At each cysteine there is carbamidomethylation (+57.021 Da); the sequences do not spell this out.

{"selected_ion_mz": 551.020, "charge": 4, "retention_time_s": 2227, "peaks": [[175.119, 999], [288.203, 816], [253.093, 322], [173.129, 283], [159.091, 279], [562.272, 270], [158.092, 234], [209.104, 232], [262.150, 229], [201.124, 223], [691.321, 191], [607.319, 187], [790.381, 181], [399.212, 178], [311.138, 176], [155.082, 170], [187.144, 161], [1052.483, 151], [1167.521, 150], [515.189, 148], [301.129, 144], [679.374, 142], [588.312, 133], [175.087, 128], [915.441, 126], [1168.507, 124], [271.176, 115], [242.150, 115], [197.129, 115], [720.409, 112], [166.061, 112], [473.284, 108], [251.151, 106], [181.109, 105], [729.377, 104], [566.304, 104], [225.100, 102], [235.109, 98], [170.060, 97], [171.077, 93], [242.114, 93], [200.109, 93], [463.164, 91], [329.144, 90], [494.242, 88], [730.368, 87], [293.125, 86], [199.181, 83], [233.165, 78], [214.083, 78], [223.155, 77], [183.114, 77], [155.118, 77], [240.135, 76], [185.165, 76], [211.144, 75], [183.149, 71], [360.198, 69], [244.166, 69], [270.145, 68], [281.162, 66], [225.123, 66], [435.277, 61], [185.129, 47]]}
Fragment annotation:
mz,ion
175.119,y1 +R
262.150,y2 +S
399.212,y3 +H
200.109,y3++
562.272,y4 +Y
691.321,y5 +E
790.381,y6 +V
1052.483,y8 +FD
1167.521,y9 +D
155.082,b2 +PG
242.114,b3 +S
329.144,b4 +S
158.092,y1-NH3
311.138,b4-H2O
566.304,b11-H2O++
515.189,int(HDFD)
Peptide: PGSSIQLTIHDFDVEYHSR - very high
Modified residues: none; Chemical formula: C97H145N27O32; Calculated mass: 2200.0549 Da; Intensity explained: 36%; Protein: Cubilin (CUBN, O60494); Measured neutral mass: 2200.051 Da; Order not fixed by the main ion series: P1-G2, I5-H10, F12-D13

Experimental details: Sample origin: Homo sapiens. The sample: material: urinary exosomes. For these spectra the fragmentation method was HCD.